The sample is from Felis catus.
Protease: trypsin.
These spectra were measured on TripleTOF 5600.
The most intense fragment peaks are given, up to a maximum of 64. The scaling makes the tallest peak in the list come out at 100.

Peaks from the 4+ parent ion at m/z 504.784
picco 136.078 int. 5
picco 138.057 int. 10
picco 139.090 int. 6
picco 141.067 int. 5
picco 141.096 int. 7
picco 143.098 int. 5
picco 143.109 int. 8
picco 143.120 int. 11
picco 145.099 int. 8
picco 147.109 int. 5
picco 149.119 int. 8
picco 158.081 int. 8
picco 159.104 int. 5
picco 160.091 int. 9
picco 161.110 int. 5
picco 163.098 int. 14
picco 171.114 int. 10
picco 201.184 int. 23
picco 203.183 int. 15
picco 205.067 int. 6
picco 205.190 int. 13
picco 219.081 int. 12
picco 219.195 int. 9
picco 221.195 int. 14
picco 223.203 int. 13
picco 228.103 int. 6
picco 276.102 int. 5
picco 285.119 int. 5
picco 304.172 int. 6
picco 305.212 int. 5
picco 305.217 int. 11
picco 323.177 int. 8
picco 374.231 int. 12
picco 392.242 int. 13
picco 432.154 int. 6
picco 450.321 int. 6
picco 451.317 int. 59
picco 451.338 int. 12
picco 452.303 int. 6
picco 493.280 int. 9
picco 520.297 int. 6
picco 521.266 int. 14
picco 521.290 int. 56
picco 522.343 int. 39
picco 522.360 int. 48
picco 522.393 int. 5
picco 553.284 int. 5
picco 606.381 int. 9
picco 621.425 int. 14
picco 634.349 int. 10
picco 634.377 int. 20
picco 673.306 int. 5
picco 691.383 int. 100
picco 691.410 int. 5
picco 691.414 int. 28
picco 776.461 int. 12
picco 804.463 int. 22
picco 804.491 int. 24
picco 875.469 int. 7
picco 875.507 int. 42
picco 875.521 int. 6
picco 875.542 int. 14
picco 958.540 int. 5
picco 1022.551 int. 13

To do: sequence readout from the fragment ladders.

The precursor, m/z 504.784 with charge state 4+, has neutral mass 2015.107 Da.

y ladder, starting at 19.018 for water plus a proton, read from the C-terminus:
y1 451.317: +432.299 = K(+304.21)
y2 522.360: +71.043 = A
y3 621.425: +99.065 = V
Step from the final y ion to the whole peptide (MH+): 1394.69 = a stretch that the mass alone does not identify

b ladder from the N-terminus, baseline proton = 1.007:
b1 392.242: +391.235 = S with the terminal +304.21
b2 521.290: +129.048 = E
b3 634.377: +113.087 = L/I
b4 691.383: +57.006 = G
b5 804.463: +113.080 = L/I
b6 875.507: +71.044 = A
b7 1022.551: +147.044 = M(+15.99)

Given the precursor mass, the b ion at 1022.551 and the y ion at 621.425 break bonds that are 373.15 apart: a stretch that the mass alone does not identify

What the steps support is (itraq8)-SELGLAM(ox)[373.15]VAK(itraq8); they leave the rest open. I and L are not distinguished.

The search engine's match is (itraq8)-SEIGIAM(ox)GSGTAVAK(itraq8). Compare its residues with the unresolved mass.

373.15 Da is GSGTA, whose residues add up to 373.160.
Total: 2015.118 Da calculated, 2015.107 Da from the precursor.

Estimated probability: 0.99
Ions assigned:
171.114	internal IG
219.081	internal AM(ox)
276.102	internal AM(ox)G
305.212	cleaved tag
392.242	b1+
451.317	y1+
521.290	b2+
522.360	y2+
606.381	a3+
621.425	y3+
634.377	b3+
691.383	b4+
804.463	b5+
875.507	b6+
1022.551	b7+